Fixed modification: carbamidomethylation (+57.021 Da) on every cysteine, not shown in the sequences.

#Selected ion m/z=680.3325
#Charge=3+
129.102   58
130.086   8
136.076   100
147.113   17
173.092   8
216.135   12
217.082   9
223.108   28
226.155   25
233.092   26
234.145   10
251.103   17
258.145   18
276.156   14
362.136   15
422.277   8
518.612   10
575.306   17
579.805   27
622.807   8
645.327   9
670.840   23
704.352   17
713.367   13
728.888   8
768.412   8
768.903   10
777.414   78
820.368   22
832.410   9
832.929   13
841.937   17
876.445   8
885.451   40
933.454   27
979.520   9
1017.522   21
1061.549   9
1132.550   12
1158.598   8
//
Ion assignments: none
Possible peptides: no confident match
Measured neutral mass: 2037.976 Da

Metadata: Species: Borreliella burgdorferi. Conditions of this sample: run type: fraction series; strain: B31-5A4; extract: total proteome, high pH reversed-phase fractionation; fraction: fraction 6.